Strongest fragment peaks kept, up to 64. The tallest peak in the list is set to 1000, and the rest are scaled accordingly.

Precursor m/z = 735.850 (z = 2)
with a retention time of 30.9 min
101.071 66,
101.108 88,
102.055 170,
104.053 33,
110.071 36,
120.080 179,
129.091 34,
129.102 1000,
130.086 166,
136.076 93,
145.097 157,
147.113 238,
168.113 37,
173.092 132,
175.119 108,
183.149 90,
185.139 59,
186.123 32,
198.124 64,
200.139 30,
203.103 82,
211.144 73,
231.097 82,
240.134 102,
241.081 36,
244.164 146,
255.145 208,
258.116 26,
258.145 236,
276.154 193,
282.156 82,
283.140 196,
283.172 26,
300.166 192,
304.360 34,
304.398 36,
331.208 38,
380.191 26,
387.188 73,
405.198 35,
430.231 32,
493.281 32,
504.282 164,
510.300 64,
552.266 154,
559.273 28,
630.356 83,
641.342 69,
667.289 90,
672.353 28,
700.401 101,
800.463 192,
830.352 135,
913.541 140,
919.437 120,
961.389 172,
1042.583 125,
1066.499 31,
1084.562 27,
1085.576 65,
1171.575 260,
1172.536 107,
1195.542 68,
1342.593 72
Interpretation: KGNPIMYDFEEK (99%)
PTMs: none
Formula: C66H99N15O21S
Bonds covered: 10 of 11
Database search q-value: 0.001
From protein: Serine hydroxymethyltransferase (PCOR1329_LOCUS23463, A0ABN9RSZ7)
Residues: 294-305
Peak annotations: 101.108 is a1, 102.055 is imm(E), 104.053 is imm(M), 120.080 is imm(F), 129.102 is y1-18, 130.086 is y1-17, 136.076 is imm(Y), 147.113 is y1, 168.113 is b2-18, 183.149 is int. PI-28, 186.123 is b2, 211.144 is int. PI, 258.145 is y2-18, 276.154 is y2, 282.156 is b3-18, 283.140 is b3-17, 300.166 is b3, 380.191 is b4-17, 387.188 is y3-18, 405.198 is y3, 493.281 is b5-17, 510.300 is b5, 552.266 is y4, 641.342 is b6, 667.289 is y5, 830.352 is y6, 919.437 is b8, 961.389 is y7, 1066.499 is b9, 1195.542 is b10, 1342.593 is y11

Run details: Derived from Prorocentrum donghaiense. Sample details: material: cells (field phytoplankton); setting: coastal sea, dinoflagellate bloom area; extract: tryptic peptides, high-pH reversed-phase fraction. The peptides come from proteins digested with trypsin. Acquisition: HCD on Q Exactive HF.